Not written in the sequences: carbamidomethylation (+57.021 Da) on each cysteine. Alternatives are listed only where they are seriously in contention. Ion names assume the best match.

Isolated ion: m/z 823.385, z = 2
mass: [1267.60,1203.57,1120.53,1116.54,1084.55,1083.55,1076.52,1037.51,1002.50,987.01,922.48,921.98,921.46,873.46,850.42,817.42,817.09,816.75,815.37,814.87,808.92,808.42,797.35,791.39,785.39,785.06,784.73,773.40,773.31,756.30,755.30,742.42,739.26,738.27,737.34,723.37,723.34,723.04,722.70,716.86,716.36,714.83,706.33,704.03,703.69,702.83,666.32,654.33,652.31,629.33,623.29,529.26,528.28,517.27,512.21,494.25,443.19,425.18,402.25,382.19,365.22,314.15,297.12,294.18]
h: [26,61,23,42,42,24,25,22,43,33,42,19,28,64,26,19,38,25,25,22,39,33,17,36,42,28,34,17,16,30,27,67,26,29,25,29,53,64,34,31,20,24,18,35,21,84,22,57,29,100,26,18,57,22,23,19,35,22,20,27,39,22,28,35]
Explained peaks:
294.18 y2
365.22 y3
528.28 y4
629.33 y5
742.42 y6
873.46 y7
1002.50 y8
1116.54 y9
1203.57 y10
666.32 y11++
723.34 y12++
443.19 b4
773.31 b7
714.83 y12-NH3++
297.12 b3-H2O
425.18 b4-H2O
512.21 b5-H2O
755.30 b7-H2O
814.87 prec-NH3++
314.15 internal ANQ
815.37 prec-NH3++ iso1
Sequence: EANQSNEMLTYAFK (confidence 0.99)
Mods: none
Elemental formula: C71H108N18O25S
Share of listed intensity explained: 39%
Residues whose order the peaks leave open: E1-A2, F13-K14

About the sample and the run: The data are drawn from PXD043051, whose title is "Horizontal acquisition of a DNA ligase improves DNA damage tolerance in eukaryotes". The sample is from Adineta vaga. Conditions of this sample: material: whole animal soluble protein extract. Digestion enzyme: trypsin. What were the spectra measured on? timsTOF Pro.